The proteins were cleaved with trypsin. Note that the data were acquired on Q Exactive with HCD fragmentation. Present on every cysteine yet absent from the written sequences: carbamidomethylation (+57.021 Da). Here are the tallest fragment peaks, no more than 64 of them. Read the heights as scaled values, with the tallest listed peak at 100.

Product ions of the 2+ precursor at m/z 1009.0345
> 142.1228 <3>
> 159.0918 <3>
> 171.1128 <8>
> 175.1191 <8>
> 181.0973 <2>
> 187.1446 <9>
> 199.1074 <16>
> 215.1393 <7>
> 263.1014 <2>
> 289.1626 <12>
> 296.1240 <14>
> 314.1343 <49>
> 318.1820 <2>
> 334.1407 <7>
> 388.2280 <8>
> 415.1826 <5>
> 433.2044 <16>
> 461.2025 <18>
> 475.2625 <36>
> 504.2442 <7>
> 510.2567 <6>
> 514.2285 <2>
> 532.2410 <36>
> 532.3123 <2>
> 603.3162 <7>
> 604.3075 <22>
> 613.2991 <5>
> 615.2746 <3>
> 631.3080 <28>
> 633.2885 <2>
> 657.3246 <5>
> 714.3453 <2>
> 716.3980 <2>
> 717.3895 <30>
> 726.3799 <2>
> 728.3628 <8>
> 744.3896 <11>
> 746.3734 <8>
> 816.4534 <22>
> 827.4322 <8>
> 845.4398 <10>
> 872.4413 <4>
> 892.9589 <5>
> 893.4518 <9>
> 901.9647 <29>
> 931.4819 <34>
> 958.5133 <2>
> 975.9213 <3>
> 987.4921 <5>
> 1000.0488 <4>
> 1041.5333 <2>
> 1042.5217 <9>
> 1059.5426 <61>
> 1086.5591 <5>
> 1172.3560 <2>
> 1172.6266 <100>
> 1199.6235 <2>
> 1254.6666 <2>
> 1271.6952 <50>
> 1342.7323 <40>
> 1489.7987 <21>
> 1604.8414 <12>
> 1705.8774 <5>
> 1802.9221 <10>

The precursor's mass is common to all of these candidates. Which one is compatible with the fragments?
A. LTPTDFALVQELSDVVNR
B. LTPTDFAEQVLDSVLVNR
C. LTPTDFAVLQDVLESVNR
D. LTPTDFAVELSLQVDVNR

Answer C: LTPTDFAVLQDVLESVNR. How many b and y ions match? 15 for A, 12 for B, 20 for C and 14 for D.

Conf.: near certain
Fragment matches: internal AV = 171.1128, y1+ = 175.1191, internal TP-H2O = 181.0973, a2+ = 187.1446, internal TP = 199.1074, b2+ = 215.1393, internal DF = 263.1014, y2+ = 289.1626, internal PTD-H2O = 296.1240, internal PTD = 314.1343, internal FAV = 318.1820, internal DFA = 334.1407, y3+ = 388.2280, internal TPTD = 415.1826, internal PTDF = 461.2025, y4+ = 475.2625, b5-H2O+ = 510.2567, internal PTDFA = 532.2410, y5+ = 604.3075, internal PTDFAV = 631.3080, b6-H2O+ = 657.3246, y6+ = 717.3895, b7-H2O+ = 728.3628, b7+ = 746.3734, y7+ = 816.4534, b8-H2O+ = 827.4322, b8+ = 845.4398, y16-H2O++ = 892.9589, y16-NH3++ = 893.4518, y16++ = 901.9647, y8+ = 931.4819, y9-H2O+ = 1041.5333, y9-NH3+ = 1042.5217, y9+ = 1059.5426, y10+ = 1172.6266, y11-NH3+ = 1254.6666, y11+ = 1271.6952, y12+ = 1342.7323, y13+ = 1489.7987, y14+ = 1604.8414, y15+ = 1705.8774, y16+ = 1802.9221